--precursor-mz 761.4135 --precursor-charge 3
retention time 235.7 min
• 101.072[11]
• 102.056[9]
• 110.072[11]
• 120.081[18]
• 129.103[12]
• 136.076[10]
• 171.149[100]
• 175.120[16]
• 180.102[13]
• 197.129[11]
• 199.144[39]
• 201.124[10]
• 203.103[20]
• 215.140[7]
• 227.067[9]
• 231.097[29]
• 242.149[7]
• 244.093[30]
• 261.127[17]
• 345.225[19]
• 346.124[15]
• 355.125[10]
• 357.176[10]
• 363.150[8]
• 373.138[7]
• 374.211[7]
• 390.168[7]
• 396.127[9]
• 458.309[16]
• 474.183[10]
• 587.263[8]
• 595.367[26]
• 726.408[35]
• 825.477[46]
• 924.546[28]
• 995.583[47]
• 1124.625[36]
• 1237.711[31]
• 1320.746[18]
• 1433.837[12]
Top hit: VVTEDQLLM[+15.9949]LEAVVMHLGIR
Probability: 99%
Alternatives: -
Mods: oxidation on M9
Formula: C100H172N26O30S2
Monoisotopic mass: 2281.2174 Da
Explained intensity: 87%
Cleavages seen: 11 of 19
From protein: Protein THEMIS2 (THEMIS2, Q5TEJ8)
Measured neutral mass: 2281.219 Da
Stretches of unproven order: T3-M9, G18-I19
Peak assignments: 101.072 [immonium Q]; 102.056 [immonium E]; 110.072 [immonium H]; 171.149 [a2]; 175.120 [y1]; 199.144 [b2]; 201.124 [int(VT)]; 203.103 [int(TE-CO)]; 231.097 [int(TE)]; 242.149 [int(QL)]; 244.093 [int(DQ)]; 261.127 [int(LM[+15.9949])]; 345.225 [y3]; 346.124 [int(TED)]; 355.125 [int(EDQ-H2O)]; 357.176 [int(DQL)]; 373.138 [int(EDQ)]; 374.211 [int(LLM[+15.9949])]; 390.168 [int(M[+15.9949]LE)]; 458.309 [y4]; 474.183 [int(TEDQ)]; 595.367 [y5]; 726.408 [y6]; 825.477 [y7]; 924.546 [y8]; 995.583 [y9]; 1124.625 [y10]; 1237.711 [y11]; 1320.746 [y12-CH4SO]; 1433.837 [y13-CH4SO]

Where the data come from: Organism: Homo sapiens. The sample: material: peripheral blood mononuclear cells; treatment: untreated control; extract: cytoplasmic proteins; method: LC-MS/MS, Q Exactive. The protein sample was treated with trypsin for digestion. Precursors were fragmented using HCD.